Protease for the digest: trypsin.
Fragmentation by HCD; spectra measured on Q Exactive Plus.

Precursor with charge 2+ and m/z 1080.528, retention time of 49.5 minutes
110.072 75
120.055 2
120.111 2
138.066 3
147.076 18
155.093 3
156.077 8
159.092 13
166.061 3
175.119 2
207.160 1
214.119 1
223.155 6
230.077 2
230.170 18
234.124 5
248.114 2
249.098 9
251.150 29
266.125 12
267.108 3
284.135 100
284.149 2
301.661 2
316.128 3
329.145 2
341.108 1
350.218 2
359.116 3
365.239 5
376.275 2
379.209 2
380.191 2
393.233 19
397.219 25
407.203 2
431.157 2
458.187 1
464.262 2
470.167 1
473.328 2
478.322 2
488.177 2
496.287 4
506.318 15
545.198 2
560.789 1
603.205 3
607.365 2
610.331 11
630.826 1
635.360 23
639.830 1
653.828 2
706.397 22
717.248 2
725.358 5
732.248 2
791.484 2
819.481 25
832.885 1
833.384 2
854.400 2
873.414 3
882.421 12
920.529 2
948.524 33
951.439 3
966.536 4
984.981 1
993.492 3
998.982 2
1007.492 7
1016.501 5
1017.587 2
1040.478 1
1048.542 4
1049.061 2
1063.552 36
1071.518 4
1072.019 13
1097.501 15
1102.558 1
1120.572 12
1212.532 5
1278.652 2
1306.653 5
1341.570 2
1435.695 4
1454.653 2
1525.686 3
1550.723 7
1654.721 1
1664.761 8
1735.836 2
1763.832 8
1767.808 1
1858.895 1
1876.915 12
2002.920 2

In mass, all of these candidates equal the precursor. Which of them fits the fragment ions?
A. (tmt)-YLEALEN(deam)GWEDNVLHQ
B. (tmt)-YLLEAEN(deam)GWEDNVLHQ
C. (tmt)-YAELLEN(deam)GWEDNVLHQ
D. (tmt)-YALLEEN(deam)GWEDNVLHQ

A. Matched b and y fragment ions: 30 for A, 26 for B, 27 for C and 25 for D.

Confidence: confident, 99%
Peaks accounted for: imm H = 110.072, y1 = 147.076, imm W = 159.092, internal NV = 214.119, internal LH-CO = 223.155, internal DN = 230.077, intact tag = 230.170, internal LH = 251.150, y2-H2O = 266.125, y2-NH3 = 267.108, y2 = 284.135, internal WE = 316.128, internal DNV = 329.145, internal VLH = 350.218, a1 = 365.239, y3-H2O = 379.209, y3-NH3 = 380.191, b1 = 393.233, y3 = 397.219, internal WED = 431.157, internal EDNV = 458.187, internal NVLH = 464.262, a2 = 478.322, internal EN(deam)GW = 488.177, y4 = 496.287, b2 = 506.318, internal WEDN = 545.198, a3 = 607.365, y5 = 610.331, b3 = 635.360, b4 = 706.397, y6 = 725.358, a5 = 791.484, b5 = 819.481, y7 = 854.400, a6 = 920.529, b6 = 948.524, b15-NH3²⁺ = 998.982, b15²⁺ = 1007.492, y8 = 1040.478, b7 = 1063.552, precursor-H2O²⁺ = 1071.518, precursor-NH3²⁺ = 1072.019, y9 = 1097.501, b8-H2O = 1102.558, b8 = 1120.572, y10 = 1212.532, a9 = 1278.652, b9 = 1306.653, y11 = 1341.570, b10 = 1435.695, y12 = 1454.653, y13 = 1525.686, b11 = 1550.723, y14 = 1654.721, b12 = 1664.761, a13 = 1735.836, b13 = 1763.832, y15 = 1767.808, b14-H2O = 1858.895, b14 = 1876.915